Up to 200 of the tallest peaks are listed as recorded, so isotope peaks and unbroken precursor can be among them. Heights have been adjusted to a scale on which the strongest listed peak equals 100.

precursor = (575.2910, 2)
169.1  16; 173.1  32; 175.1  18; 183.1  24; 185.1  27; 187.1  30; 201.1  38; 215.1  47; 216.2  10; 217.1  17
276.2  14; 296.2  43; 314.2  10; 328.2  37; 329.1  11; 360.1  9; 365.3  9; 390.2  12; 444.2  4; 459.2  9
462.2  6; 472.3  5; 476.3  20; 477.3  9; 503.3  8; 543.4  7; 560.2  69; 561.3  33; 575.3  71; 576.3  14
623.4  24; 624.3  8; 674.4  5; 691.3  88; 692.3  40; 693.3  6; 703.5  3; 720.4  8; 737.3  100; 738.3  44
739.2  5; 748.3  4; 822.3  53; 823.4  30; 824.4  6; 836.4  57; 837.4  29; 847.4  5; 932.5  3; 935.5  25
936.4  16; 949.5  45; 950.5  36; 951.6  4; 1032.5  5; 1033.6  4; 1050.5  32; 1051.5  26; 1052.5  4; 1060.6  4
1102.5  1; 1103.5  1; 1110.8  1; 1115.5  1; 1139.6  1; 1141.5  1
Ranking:
1. VDLMMGINTR (confidence 0.99)
Modifications: none; Elemental formula: C47H84N14O15S2; Mass error: -0.7 ppm; Backbone bonds with an ion: 9 of 9; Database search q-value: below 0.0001; Protein match: Hydroxysteroid dehydrogenase-like protein 2 (hsdl2, Q6PAY8); Position in protein: 118-127; Protein's organism: Xenopus laevis; Precursor neutral mass: 1148.567 Da; Order taken from the database: none
Peak assignments: y6 = 691.3, y5 = 560.2, y7 = 822.3, b2 = 215.1, y6 isotope = 692.3, b3 = 328.2, y5 isotope = 561.3, y9 = 1050.5, a2 = 187.1, y7 isotope = 823.4, y9 isotope = 1051.5, y8 = 935.5, y1 = 175.1, y8 isotope = 936.4, y2 = 276.2, y3 = 390.2, b4 = 459.2, y4 = 503.3, y5-NH3 = 543.4, y6-NH3 = 674.4, y9-H2O = 1032.5

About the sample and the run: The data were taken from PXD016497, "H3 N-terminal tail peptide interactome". Organism of origin: Xenopus laevis. Digestion: trypsin. Spectra were acquired by HCD fragmentation; the instrument was Orbitrap Fusion. Fragment m/z values are accurate only to about 0.5.